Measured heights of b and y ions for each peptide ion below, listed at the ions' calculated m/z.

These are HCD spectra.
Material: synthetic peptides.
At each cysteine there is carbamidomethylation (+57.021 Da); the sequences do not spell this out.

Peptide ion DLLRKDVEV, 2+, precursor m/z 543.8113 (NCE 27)
118.086/15 y1,
229.118/74 b2,
247.129/10 y2,
371.216/11 b6 2+,
420.751/15 b7 2+,
429.756/13 y7 2+,
485.272/100 b8 2+,
486.298/35 y8 2+,
498.303/10 b4,
626.398/7 b5,
741.425/53 b6,
745.420/8 y6,
840.494/47 b7,
858.504/17 y7,
969.536/20 b8

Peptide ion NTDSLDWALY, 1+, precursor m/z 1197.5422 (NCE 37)
182.081/5 y1,
216.098/100 b2,
295.165/9 y2,
331.125/27 b3,
418.157/33 b4,
531.241/6 b5,
646.268/11 b6,
832.347/3 b7,
903.384/5 b8

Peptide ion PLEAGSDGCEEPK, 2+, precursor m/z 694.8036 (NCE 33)
147.113/13 y1,
211.144/100 b2,
244.166/78 y2,
340.187/61 b3,
373.208/9 y3,
411.224/21 b4,
468.245/7 b5,
502.251/8 y4,
555.277/4 b6,
646.277/4 y12 2+,
662.281/6 y5,
670.304/6 b7,
719.303/38 y6,
727.326/4 b8,
834.330/16 y7,
921.362/19 y8,
978.383/63 y9,
1049.420/70 y10,
1145.442/8 b11,
1178.463/92 y11,
1291.547/29 y12

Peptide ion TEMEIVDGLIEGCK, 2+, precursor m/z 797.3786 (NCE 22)
147.113/5 y1,
231.098/44 b2,
307.143/3 y2,
362.138/17 b3,
364.165/23 y3,
491.181/51 b4,
493.208/28 y4,
552.292/3 y10 2+,
604.265/41 b5,
606.292/19 y5,
682.333/34 y12 2+,
703.333/21 b6,
719.376/6 y6,
776.397/39 y7,
818.360/10 b7,
875.382/5 b8,
891.424/78 y8,
988.466/11 b9,
990.492/100 y9,
1101.550/9 b10,
1103.577/47 y10,
1230.592/3 b11,
1232.619/29 y11,
1363.660/27 y12

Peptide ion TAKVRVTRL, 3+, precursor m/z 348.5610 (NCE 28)
132.102/1 y1,
173.092/7 b2,
322.714/2 y5 2+,
328.216/1 b6 2+,
372.248/22 y6 2+,
389.251/2 y3,
436.295/100 y7 2+,
471.814/91 y8 2+,
488.319/3 y4

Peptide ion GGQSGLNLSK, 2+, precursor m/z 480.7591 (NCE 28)
115.050/19 b2,
147.113/8 y1,
234.145/24 y2,
243.109/20 b3,
316.192/1 y6 2+,
330.141/10 b4,
347.229/10 y3,
359.708/1 y7 2+,
387.162/2 b5,
423.738/9 y8 2+,
452.248/1 y9 2+,
461.272/19 y4,
500.246/2 b6,
574.356/11 y5,
631.377/54 y6,
718.409/100 y7,
727.373/2 b8,
814.405/1 b9,
846.468/3 y8

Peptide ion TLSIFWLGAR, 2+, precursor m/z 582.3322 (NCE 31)
175.119/16 y1,
215.139/29 b2,
302.171/22 b3,
303.178/8 y3,
375.208/4 y6 2+,
416.262/9 y4,
602.341/26 y5,
749.409/100 y6,
862.493/13 y7,
949.525/64 y8

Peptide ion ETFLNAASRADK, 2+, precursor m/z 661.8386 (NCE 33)
147.113/11 y1,
231.098/23 b2,
262.140/5 y2,
324.177/1 y6 2+,
333.177/3 y3,
359.696/1 y7 2+,
378.166/28 b3,
416.717/10 y8 2+,
473.259/14 y9 2+,
489.278/4 y4,
491.250/4 b4,
546.793/23 y10 2+,
576.310/19 y5,
597.317/11 y11 2+,
605.293/2 b5,
647.347/43 y6,
676.330/2 b6,
718.384/50 y7,
832.427/100 y8,
945.511/38 y9,
990.500/2 b9,
1061.537/2 b10,
1092.580/17 y10,
1176.564/6 b11,
1193.627/1 y11

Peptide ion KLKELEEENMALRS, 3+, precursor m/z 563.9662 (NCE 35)
106.050/2 y1,
223.640/1 y4 2+,
242.186/10 b2,
262.151/15 y2,
289.160/2 y5 2+,
306.708/1 b5 2+,
346.181/1 y6 2+,
370.281/4 b3,
371.229/11 b6 2+,
375.235/42 y3,
435.750/5 b7 2+,
446.272/100 y4,
499.324/3 b4,
500.271/9 b8 2+,
557.293/7 b9 2+,
577.313/52 y5,
612.408/6 b5,
622.813/1 b10 2+,
658.332/1 b11 2+,
691.356/48 y6,
724.856/3 y12 2+,
741.451/8 b6,
781.398/2 y13 2+,
820.398/17 y7,
870.493/7 b7,
949.441/7 y8,
999.536/4 b8,
1078.483/2 y9,
1113.579/4 b9,
1191.567/1 y10,
1320.610/1 y11

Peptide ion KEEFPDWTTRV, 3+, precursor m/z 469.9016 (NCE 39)
118.086/8 y1,
238.645/2 y4 2+,
258.145/18 b2,
274.187/8 y2,
316.158/1 b5 2+,
375.235/60 y3,
387.187/15 b3,
437.725/1 y7 2+,
476.283/100 y4,
517.235/5 b8 2+,
534.256/39 b4,
631.309/1 b5,
662.362/33 y5,
746.336/16 b6,
777.389/12 y6,
874.442/3 y7

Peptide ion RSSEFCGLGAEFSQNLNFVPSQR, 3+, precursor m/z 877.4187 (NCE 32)
175.119/15 y1,
244.135/2 y4 2+,
303.178/3 y2,
390.210/4 y3,
460.215/7 b4,
487.262/100 y4,
497.724/4 b9 2+,
533.243/3 b10 2+,
586.331/17 y5,
607.283/5 b5,
733.399/19 y6,
767.314/5 b6,
824.336/9 b7,
835.865/4 b15 2+,
847.442/27 y7,
892.407/6 b16 2+,
932.471/3 y17 2+,
937.420/16 b8,
960.526/10 y8,
994.441/7 b9,
1022.963/7 b18 2+,
1065.478/11 b10,
1074.569/13 y9,
1194.521/19 b11,
1202.628/4 y10,
1289.660/5 y11,
1341.589/7 b12,
1428.621/5 b13,
1556.680/4 b14

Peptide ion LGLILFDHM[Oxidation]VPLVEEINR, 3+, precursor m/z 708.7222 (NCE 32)
171.113/24 b2,
175.119/13 y1,
201.627/1 y3 2+,
284.197/98 b3,
289.162/10 y2,
380.203/2 y6 2+,
397.281/29 b4,
402.246/20 y3,
455.263/2 b8 2+,
485.272/33 y8 2+,
510.365/5 b5,
528.781/10 b9 2+,
531.289/31 y4,
534.806/1 y9 2+,
578.315/5 b10 2+,
626.842/4 b11 2+,
657.433/1 b6,
660.331/57 y5,
676.853/15 y11 2+,
683.384/1 b12 2+,
734.367/5 y12 2+,
759.400/57 y6,
772.460/1 b7,
797.439/1 b14 2+,
807.901/11 y13 2+,
864.443/24 y14 2+,
872.484/20 y7,
909.519/4 b8,
920.985/11 y15 2+,
969.536/100 y8,
975.524/1 b17 2+,
977.527/3 y16 2+,
1006.038/10 y17 2+,
1056.555/8 b9,
1068.605/14 y9,
1155.623/15 b10,
1215.640/5 y10,
1252.676/1 b11,
1352.699/1 y11,
1365.760/2 b12,
1467.726/1 y12,
1614.794/1 y13